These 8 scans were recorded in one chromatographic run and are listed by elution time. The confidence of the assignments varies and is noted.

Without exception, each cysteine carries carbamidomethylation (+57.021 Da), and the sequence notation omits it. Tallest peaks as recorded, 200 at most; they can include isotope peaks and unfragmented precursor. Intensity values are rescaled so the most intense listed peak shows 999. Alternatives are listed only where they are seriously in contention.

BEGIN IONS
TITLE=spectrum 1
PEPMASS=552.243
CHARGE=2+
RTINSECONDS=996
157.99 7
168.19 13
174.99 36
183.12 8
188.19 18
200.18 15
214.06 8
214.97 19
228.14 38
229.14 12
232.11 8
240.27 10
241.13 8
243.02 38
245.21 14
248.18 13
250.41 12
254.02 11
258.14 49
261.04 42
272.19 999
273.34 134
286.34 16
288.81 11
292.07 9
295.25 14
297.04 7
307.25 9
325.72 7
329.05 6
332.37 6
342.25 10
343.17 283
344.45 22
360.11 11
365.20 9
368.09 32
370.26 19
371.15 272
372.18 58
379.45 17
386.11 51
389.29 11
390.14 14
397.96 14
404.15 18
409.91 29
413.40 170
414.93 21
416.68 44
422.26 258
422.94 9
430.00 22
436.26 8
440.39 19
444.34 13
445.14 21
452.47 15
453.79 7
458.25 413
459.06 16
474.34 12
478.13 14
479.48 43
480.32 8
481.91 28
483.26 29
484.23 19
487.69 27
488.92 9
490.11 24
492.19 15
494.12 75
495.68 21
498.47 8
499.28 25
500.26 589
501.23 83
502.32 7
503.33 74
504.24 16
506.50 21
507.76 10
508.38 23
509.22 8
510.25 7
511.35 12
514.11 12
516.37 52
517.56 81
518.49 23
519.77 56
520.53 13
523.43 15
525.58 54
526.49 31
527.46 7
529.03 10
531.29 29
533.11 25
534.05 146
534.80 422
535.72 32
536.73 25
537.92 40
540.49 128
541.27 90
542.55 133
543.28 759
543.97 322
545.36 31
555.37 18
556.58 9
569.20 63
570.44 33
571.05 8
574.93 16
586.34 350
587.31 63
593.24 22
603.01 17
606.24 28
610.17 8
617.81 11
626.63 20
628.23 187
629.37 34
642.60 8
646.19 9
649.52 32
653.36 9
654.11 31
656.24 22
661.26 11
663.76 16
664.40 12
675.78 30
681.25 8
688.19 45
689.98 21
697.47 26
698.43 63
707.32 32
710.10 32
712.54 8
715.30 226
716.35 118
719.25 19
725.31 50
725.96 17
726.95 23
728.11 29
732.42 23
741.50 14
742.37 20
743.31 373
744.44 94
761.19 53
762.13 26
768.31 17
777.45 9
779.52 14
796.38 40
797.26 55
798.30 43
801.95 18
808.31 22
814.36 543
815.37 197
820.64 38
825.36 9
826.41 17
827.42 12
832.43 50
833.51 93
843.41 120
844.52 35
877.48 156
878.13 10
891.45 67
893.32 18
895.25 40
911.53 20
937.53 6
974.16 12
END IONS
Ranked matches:
1. EMQEQDAPR [very high]
Explained intensity: 56%
Measured neutral mass: 1102.471 Da
Marked peaks:
272.19,y2
343.17,y3
458.25,y4
586.34,y5
715.30,y6
843.41,y7
422.26,y7++
261.04,b2
761.19,b6
413.40,y7-H2O++
243.02,b2-H2O
371.15,b3-H2O
500.26,b4-H2O
628.23,b5-H2O
743.31,b6-H2O
814.36,b7-H2O
543.28,precursor-H2O++
459.06,y4 isotope
501.23,b4-H2O isotope
587.31,y5 isotope
629.37,b5-H2O isotope
716.35,y6 isotope
744.44,b6-H2O isotope
762.13,b6 isotope
815.37,b7-H2O isotope
844.52,y7 isotope

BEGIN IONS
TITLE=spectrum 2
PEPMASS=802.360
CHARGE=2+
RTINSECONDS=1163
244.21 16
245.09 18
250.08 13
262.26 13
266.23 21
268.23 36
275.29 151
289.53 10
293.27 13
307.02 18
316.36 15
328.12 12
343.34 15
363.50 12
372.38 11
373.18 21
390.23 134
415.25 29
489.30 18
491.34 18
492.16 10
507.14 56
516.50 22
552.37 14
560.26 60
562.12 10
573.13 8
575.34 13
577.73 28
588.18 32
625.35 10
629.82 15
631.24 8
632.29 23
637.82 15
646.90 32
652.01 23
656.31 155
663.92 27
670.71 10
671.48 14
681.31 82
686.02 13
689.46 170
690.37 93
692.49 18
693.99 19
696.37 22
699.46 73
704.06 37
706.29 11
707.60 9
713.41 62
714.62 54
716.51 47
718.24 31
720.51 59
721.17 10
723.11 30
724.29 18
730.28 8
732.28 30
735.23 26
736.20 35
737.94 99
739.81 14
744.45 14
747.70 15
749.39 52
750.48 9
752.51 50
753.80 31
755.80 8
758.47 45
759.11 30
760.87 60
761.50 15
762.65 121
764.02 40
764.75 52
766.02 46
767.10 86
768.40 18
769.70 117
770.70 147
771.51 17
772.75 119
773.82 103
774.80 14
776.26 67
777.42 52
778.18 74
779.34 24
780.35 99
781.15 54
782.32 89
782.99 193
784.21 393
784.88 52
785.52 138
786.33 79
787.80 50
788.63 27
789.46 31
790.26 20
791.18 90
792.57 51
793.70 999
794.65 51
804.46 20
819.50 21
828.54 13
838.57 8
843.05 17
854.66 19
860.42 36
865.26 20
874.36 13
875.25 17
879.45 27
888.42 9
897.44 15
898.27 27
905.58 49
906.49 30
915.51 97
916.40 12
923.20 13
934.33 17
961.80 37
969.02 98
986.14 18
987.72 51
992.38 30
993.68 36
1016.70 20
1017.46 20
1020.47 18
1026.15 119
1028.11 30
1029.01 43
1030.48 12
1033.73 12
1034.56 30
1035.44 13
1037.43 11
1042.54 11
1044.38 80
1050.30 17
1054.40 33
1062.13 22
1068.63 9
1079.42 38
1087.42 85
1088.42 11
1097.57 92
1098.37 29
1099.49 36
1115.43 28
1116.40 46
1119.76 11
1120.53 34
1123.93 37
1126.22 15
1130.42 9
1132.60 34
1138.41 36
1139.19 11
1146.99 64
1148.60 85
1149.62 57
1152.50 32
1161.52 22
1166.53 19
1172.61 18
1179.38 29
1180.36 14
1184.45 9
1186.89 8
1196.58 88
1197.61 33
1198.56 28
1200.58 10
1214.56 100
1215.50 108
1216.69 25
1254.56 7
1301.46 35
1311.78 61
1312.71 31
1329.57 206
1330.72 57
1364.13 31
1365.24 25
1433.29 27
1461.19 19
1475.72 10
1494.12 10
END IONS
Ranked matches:
1. EGESLSFVYDSDAGK [low]
Measured neutral mass: 1602.705 Da
Marked peaks:
275.29,y3
390.23,y4
737.94,y14++
1214.56,b11
1329.57,b12
373.18,y4-NH3
732.28,b7-H2O
1196.58,b11-H2O
793.70,precursor-H2O++
1197.61,b11-H2O isotope
1330.72,b12 isotope

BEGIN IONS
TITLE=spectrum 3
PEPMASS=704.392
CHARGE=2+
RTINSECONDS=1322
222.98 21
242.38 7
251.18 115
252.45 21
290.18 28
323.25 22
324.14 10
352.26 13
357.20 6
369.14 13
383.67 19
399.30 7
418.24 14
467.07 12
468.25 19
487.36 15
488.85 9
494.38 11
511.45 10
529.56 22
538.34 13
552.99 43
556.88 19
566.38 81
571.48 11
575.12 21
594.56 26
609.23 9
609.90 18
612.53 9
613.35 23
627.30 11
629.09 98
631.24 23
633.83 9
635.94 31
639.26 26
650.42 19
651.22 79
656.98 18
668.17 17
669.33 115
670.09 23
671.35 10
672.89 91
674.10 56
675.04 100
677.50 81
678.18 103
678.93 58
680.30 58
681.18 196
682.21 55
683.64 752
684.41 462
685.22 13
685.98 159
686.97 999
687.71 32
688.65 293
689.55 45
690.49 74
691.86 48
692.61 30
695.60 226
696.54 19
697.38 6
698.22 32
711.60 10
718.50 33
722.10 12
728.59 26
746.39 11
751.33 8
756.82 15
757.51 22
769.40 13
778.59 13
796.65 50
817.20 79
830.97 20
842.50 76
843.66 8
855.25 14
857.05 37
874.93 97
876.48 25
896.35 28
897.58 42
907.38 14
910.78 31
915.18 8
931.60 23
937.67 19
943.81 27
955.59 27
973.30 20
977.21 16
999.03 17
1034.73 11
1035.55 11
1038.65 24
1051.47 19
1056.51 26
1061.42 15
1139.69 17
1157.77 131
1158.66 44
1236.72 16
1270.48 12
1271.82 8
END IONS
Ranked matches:
1. HLTTLMVTHNLK [high]
Explained intensity: 16%
Measured neutral mass: 1406.769 Da
Marked peaks:
842.50,y7
955.59,y8
1056.51,y9
1157.77,y10
635.94,y11++
251.18,b2
566.38,b5
796.65,b7
897.58,b8
1038.65,y9-H2O
669.33,a6
695.60,precursor-H2O++
843.66,y7 isotope
1158.66,y10 isotope

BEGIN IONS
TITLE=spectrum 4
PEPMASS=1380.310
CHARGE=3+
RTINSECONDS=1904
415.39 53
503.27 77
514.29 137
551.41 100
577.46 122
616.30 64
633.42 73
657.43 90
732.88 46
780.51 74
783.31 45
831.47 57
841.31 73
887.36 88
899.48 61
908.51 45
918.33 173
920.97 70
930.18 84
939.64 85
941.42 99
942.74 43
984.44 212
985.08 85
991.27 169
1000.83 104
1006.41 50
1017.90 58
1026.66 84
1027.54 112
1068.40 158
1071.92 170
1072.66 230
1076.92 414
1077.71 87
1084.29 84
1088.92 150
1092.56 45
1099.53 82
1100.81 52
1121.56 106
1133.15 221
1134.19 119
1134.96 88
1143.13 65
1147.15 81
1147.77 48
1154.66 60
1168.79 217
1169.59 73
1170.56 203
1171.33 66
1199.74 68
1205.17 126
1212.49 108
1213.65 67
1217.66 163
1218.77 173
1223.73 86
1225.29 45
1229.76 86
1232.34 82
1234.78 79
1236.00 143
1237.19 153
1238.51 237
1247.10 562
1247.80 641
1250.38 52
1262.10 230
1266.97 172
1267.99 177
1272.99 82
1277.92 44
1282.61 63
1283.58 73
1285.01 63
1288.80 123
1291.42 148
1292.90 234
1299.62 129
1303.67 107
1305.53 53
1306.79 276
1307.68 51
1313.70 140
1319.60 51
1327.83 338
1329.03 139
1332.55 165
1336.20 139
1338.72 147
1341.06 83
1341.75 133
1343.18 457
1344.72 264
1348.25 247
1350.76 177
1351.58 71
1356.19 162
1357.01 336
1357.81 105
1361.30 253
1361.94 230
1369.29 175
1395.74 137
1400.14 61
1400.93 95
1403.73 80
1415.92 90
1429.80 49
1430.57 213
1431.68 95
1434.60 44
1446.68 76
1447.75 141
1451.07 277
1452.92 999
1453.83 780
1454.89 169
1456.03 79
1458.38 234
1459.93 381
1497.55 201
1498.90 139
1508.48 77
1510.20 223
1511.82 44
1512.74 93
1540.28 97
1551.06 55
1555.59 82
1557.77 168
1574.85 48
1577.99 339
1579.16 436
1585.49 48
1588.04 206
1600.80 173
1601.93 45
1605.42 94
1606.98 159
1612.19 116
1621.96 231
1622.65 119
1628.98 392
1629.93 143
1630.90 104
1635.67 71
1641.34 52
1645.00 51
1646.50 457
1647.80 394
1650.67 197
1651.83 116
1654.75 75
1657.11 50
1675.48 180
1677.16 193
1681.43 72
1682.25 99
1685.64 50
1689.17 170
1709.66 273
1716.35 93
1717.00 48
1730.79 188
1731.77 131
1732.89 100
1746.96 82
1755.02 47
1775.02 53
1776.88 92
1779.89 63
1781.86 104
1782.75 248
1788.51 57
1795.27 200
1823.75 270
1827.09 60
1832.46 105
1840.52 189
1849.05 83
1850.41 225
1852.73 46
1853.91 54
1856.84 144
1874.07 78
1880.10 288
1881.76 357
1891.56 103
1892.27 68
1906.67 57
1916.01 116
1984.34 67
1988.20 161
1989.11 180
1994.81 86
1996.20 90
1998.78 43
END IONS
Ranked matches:
1. VFITSQNHGYAVESIPEDVGTISHVNMNDGSCEGIAYK [high]
Explained intensity: 12%
Measured neutral mass: 4137.908 Da
Marked peaks:
551.41,y5
1099.53,y10
1344.72,y12
1557.77,y14
1781.86,y16
1076.92,y20++
1247.10,y23++
1303.67,y24++
1675.48,y31++
1446.68,b13
1072.66,b20++
1880.10,b35++
1299.62,b12-H2O
984.44,y9 or b9
1577.99,y29++ or b29++
1606.98,b30++ or y30++

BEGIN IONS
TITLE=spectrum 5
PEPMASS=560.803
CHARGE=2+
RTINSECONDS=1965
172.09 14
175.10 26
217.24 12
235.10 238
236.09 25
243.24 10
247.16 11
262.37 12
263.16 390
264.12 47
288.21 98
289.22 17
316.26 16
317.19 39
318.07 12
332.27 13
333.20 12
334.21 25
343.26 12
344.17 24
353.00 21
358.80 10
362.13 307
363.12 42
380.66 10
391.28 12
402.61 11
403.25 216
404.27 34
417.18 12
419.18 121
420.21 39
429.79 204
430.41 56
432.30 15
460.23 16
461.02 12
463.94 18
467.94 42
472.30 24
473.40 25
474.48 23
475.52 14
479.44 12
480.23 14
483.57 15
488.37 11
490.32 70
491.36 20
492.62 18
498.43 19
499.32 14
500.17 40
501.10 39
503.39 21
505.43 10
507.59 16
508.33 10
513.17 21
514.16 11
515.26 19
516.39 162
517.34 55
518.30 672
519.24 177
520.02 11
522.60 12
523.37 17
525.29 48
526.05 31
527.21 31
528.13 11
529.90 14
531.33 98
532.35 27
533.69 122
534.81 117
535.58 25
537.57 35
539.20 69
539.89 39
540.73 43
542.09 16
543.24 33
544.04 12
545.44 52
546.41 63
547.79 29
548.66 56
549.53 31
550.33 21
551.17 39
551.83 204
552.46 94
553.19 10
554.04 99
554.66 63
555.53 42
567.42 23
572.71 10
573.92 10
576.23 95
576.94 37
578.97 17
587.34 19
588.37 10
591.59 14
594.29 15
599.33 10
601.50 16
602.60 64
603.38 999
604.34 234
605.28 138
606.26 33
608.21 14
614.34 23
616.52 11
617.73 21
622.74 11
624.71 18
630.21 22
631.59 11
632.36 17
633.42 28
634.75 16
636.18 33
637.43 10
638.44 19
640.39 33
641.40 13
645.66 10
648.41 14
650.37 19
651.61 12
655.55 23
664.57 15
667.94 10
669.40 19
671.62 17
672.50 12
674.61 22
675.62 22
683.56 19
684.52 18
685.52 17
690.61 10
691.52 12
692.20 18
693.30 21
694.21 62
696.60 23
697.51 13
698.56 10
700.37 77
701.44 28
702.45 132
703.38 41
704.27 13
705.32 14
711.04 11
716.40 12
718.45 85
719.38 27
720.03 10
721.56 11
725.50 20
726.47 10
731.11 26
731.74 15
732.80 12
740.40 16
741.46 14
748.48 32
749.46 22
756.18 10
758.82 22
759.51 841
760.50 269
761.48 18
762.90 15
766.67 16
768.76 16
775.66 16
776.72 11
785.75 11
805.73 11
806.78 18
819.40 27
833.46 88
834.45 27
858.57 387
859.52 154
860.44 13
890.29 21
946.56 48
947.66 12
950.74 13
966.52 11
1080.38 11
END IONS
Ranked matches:
1. DFVGVSLDLR [very high]
Explained intensity: 62%
Measured neutral mass: 1119.591 Da
Marked peaks:
175.10,y1
288.21,y2
403.25,y3
516.39,y4
603.38,y5
702.45,y6
759.51,y7
858.57,y8
429.79,y8++
263.16,b2
362.13,b3
419.18,b4
518.30,b5
718.45,b7
833.46,b8
946.56,b9
344.17,b3-H2O
700.37,b7-H2O
235.10,a2
334.21,a3
490.32,a5
551.83,precursor-H2O++
363.12,b3 isotope
404.27,y3 isotope
420.21,b4 isotope
517.34,y4 isotope
519.24,b5 isotope
604.34,y5 isotope
701.44,b7-H2O isotope
703.38,y6 isotope
719.38,b7 isotope
760.50,y7 isotope
834.45,b8 isotope
859.52,y8 isotope
947.66,b9 isotope

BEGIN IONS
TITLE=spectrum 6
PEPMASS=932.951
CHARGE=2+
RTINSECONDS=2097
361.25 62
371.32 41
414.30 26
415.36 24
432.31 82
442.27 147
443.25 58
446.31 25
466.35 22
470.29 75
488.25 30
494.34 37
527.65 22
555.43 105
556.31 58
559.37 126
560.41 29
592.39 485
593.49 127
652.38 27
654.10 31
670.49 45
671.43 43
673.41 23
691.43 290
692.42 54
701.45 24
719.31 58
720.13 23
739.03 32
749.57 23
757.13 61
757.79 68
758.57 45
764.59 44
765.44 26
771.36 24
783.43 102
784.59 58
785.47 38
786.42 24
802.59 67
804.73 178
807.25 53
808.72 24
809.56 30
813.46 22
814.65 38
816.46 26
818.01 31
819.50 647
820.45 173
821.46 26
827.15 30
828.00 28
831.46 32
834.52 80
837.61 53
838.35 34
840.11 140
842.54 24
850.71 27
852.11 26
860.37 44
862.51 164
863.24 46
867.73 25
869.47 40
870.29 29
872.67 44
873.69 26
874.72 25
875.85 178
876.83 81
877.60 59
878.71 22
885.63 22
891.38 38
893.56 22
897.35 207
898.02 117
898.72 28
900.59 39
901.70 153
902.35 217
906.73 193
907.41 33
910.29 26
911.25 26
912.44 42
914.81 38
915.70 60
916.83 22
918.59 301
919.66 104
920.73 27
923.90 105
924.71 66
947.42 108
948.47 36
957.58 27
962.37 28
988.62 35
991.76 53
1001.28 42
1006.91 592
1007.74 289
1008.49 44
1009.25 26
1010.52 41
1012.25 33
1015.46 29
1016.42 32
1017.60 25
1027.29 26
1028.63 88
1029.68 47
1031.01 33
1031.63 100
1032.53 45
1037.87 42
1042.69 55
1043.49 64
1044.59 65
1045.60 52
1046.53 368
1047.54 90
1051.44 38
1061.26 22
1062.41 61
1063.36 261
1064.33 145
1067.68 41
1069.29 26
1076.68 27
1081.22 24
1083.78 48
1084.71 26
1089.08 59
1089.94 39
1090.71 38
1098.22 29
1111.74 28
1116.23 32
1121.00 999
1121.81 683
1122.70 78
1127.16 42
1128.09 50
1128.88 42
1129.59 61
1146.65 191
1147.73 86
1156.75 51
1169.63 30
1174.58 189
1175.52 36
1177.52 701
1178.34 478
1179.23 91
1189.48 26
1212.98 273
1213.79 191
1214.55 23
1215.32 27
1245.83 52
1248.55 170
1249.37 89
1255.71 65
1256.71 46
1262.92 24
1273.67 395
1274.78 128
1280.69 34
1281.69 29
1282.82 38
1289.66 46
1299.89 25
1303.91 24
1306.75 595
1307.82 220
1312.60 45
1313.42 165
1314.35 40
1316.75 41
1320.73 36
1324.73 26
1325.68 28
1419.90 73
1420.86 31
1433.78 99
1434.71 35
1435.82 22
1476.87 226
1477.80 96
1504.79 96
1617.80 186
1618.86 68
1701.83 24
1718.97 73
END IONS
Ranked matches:
1. ADAMGLCDLVQVCALTK [very high]
Explained intensity: 36%
Measured neutral mass: 1863.887 Da
Marked peaks:
432.31,y4
592.39,y5
691.43,y6
819.50,y7
918.59,y8
1031.63,y9
1146.65,y10
1306.75,y11
1476.87,y13
804.73,y14++
840.11,y15++
446.31,b5
559.37,b6
719.31,b7
947.42,b9
1046.53,b10
1174.58,b11
1273.67,b12
1433.78,b13
1504.79,b14
1617.80,b15
414.30,y4-H2O
673.41,y6-H2O
900.59,y8-H2O
1289.66,y11-NH3
816.46,b8-H2O
1255.71,b12-H2O
1701.83,b16-NH3
923.90,precursor-H2O++
560.41,b6 isotope
593.49,y5 isotope
692.42,y6 isotope
720.13,b7 isotope
820.45,y7 isotope
919.66,y8 isotope
948.47,b9 isotope
1032.53,y9 isotope
1047.54,b10 isotope
1147.73,y10 isotope
1175.52,b11 isotope
1274.78,b12 isotope
1307.82,y11 isotope
1434.71,b13 isotope
1477.80,y13 isotope
1618.86,b15 isotope

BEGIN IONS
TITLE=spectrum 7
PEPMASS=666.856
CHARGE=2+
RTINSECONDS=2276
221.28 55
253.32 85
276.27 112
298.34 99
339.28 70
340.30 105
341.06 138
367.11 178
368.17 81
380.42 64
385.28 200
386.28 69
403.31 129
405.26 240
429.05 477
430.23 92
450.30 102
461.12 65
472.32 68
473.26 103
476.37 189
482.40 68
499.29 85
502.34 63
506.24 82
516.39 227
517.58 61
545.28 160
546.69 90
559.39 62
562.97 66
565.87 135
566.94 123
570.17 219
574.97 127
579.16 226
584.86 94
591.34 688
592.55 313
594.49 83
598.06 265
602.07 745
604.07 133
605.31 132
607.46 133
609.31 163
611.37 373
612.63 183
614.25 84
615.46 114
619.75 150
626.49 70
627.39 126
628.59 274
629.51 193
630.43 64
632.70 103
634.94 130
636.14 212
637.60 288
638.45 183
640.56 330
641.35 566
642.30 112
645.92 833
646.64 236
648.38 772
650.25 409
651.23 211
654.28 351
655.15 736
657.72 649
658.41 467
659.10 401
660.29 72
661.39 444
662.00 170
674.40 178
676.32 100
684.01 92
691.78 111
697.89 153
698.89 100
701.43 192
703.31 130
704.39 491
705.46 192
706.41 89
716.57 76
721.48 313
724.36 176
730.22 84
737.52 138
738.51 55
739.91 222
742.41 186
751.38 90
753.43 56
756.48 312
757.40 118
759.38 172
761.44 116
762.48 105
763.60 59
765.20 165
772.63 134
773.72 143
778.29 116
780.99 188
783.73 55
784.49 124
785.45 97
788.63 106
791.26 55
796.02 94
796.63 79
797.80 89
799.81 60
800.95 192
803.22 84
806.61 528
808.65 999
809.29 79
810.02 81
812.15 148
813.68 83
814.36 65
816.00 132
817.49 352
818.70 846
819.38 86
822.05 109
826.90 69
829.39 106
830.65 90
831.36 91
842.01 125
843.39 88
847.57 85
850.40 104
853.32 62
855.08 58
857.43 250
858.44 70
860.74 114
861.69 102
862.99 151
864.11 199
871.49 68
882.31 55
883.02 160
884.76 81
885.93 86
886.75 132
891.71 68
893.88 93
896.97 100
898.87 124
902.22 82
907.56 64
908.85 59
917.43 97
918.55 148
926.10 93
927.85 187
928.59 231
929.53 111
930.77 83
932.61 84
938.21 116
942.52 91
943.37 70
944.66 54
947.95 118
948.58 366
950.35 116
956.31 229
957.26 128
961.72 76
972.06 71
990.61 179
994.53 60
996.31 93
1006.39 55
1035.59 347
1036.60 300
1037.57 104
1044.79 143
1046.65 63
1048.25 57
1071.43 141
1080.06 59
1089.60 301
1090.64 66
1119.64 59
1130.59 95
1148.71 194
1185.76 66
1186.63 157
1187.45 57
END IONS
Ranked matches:
1. IALSMILDAEEK [very high]
Explained intensity: 15%
Measured neutral mass: 1331.697 Da
Marked peaks:
276.27,y2
405.26,y3
476.37,y4
591.34,y5
704.39,y6
817.49,y7
948.58,y8
1035.59,y9
1148.71,y10
298.34,b3
385.28,b4
516.39,b5
928.59,b9
1186.63,b11
657.72,precursor-H2O++
386.28,b4 isotope
517.58,b5 isotope
705.46,y6 isotope
929.53,b9 isotope
1187.45,b11 isotope

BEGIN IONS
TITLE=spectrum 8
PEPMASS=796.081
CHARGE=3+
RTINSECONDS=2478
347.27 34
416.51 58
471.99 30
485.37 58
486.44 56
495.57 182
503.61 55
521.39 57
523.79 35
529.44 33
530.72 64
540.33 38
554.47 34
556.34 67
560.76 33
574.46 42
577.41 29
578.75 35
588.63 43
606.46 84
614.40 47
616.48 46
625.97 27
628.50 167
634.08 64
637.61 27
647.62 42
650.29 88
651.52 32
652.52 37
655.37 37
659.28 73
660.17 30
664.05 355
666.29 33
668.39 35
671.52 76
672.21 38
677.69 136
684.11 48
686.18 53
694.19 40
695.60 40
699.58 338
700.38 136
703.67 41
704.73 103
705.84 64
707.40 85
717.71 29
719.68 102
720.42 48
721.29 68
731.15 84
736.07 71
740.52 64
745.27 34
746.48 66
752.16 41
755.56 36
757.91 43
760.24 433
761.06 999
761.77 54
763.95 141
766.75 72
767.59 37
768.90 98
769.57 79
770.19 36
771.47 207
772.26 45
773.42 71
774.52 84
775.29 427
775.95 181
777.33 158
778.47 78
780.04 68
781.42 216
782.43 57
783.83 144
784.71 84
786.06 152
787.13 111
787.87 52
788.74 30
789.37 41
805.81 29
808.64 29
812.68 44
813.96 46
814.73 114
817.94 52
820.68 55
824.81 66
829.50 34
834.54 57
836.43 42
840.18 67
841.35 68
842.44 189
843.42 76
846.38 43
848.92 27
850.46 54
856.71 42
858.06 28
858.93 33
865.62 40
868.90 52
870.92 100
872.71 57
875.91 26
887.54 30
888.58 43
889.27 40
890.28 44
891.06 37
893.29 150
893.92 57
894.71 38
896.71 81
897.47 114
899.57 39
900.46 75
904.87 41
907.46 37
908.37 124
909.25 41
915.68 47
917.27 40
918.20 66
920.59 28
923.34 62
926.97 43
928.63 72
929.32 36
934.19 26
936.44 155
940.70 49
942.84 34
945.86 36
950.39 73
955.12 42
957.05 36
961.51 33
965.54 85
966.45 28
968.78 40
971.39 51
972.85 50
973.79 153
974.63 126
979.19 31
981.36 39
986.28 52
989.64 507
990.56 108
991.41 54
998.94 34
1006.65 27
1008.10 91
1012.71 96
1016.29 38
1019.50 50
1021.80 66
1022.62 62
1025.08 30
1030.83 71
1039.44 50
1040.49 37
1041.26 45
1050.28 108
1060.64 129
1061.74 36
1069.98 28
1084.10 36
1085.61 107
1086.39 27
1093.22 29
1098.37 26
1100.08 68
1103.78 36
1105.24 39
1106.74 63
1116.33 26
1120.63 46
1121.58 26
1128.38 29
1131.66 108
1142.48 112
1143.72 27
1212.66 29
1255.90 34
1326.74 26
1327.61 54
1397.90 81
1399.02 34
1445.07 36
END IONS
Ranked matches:
1. ACGVQAALAGWGLAAPEIFNTLR [very high]
Explained intensity: 20%
Measured neutral mass: 2385.221 Da
Marked peaks:
650.29,y5
989.64,y8
495.57,y8++
1060.64,y9
1131.66,y10
936.44,y18++
771.47,b8
842.44,b9
899.57,b10
1085.61,b11
1142.48,b12
628.50,b13++
1326.74,b14
664.05,b14++
1397.90,b15
699.58,b15++
843.42,b9 isotope
990.56,y8 isotope
1061.74,y9 isotope
1399.02,b15 isotope

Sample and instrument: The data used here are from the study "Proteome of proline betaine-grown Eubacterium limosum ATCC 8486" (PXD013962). Sample organism: Eubacterium limosum. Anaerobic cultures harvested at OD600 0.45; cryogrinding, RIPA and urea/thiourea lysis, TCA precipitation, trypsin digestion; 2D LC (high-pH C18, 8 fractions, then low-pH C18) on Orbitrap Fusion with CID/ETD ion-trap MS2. The sample: strain: ATCC 8486; material: cells; medium: defined medium with 50 mM proline betaine; treatment: growth substrate proline betaine. Digested with trypsin. Spectra were acquired on Orbitrap Fusion. The fragment scans are low resolution (about ±0.5 m/z).